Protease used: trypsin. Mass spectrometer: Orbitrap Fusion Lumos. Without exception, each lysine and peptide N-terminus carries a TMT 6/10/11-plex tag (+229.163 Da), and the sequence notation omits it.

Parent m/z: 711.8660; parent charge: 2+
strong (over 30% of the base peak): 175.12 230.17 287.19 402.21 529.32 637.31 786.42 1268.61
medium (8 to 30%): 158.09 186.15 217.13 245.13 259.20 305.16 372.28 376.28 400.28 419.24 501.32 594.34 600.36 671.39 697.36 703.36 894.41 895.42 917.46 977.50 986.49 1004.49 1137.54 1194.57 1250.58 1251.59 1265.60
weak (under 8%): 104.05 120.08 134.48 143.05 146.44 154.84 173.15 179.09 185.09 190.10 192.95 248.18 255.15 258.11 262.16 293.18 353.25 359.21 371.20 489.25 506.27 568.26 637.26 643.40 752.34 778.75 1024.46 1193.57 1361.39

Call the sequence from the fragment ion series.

With a charge of 2+, the precursor at m/z 711.8660 amounts to 1421.717 Da as a neutral molecule.

y series, read from the C-terminus, beginning at water plus a proton (19.018):
y1 175.12: +156.10 = R
y3 419.24: +244.12 = perhaps F + P, or L/I + M (order unknown)
y4 506.27: +87.03 = S
y5 637.31: +131.04 = M
y6 752.34: +115.03 = D
y8 894.41: +142.07 = tentatively A + A
Gap from the last y ion to MH+: 528.31 = perhaps L/I + W, after taking off the terminal +229.16 (order unknown)

Here is the b series, read from the N-terminus and starting from a proton (1.007):
b1 287.19: +286.18 = G with the terminal +229.16
b2 400.28: +113.09 = L/I
b3 529.32: +129.04 = E
b4 600.36: +71.04 = A
b5 671.39: +71.03 = A
b6 786.42: +115.03 = D
b7 917.46: +131.04 = M
b8 1004.49: +87.03 = S
From the last b ion up to MH+ less water: 400.22 = an unassigned stretch

Result: GLEAADMS[244.12]R, incomplete where a mass is shown. Each L may be isoleucine.

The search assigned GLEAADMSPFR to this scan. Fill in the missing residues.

244.12 Da is PF, whose residues add up to 244.121.
The whole peptide comes to 1421.718 Da, against 1421.717 measured.

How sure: 0.99
Ion assignments: Imm-M (104.05), Imm-F (120.08), y1-NH3 (158.09), y1 (175.12), internal-SP (185.09), internal-PF-CO (217.13), intact tag (230.17), internal-PF (245.13), internal-AAD (258.11), a1 (259.20), b1 (287.19), y2-NH3 (305.16), a2 (372.28), b2 (400.28), y3-NH3 (402.21), y3 (419.24), y4-NH3 (489.25), a3 (501.32), y4 (506.27), b3 (529.32), b4 (600.36), y5 (637.31), a5 (643.40), b5 (671.39), parent-NH3^2 (703.36), y6 (752.34), b6 (786.42), y8 (894.41), b7 (917.46), b8-H2O (986.49), b8 (1004.49)